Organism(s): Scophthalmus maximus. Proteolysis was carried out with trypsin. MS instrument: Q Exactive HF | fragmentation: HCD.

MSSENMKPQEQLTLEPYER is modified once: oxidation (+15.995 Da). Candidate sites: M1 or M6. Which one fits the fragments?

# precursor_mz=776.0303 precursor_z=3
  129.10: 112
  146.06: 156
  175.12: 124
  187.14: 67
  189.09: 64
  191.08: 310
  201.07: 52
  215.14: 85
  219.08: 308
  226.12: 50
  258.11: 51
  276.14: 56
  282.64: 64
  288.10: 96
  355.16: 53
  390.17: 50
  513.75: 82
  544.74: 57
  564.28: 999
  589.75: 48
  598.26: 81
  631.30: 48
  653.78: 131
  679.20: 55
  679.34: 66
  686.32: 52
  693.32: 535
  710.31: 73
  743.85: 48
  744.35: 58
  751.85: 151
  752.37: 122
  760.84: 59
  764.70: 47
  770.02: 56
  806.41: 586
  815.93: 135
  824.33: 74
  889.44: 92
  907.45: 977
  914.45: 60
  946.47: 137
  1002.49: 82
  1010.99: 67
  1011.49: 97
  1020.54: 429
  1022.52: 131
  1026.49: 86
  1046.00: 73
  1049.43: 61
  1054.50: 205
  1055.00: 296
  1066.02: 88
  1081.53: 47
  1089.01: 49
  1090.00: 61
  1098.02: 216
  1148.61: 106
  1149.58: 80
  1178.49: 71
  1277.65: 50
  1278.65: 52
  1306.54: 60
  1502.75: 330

The modified residue is M6: MSSENM(+15.99)KPQEQLTLEPYER. Ion(s) b2 at 219.08, y17++ at 1054.50 and y18++ at 1098.02: match for M6, no match for M1.

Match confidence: 99%
Interpreted peaks: y1 = 175.12; y4 = 564.28; y4++ = 282.64; y5 = 693.32; y6 = 806.41; y7 = 907.45; y8 = 1020.54; y9 = 1148.61; y10 = 1277.65; y12 = 1502.75; y13++ = 815.93; y14++ = 889.44; y15++ = 946.47; y16++ = 1010.99; y17++ = 1054.50; y18++ = 1098.02; b2 = 219.08; b7 = 824.33; b9 = 1049.43; b10 = 1178.49; b10++ = 589.75; b11 = 1306.54; b11++ = 653.78; b12++ = 710.31; b13++ = 760.84; y17-NH3++ = 1046.00; y18-CH4SO++ = 1066.02; y18-H2O++ = 1089.01; b2-H2O = 201.07; b3-H2O = 288.10; b6-NH3 = 679.20; b13-H2O++ = 751.85; a2 = 191.08; parent-H2O+++ = 770.02; int(LT-CO) = 187.14; int(LT) = 215.14; int(PQ) = 226.12; int(QE) = 258.11; int(M(+15.99)K) = 276.14; int(PQE) = 355.16; y16++ 13C = 1011.49; y17++ 13C = 1055.00; y10 13C = 1278.65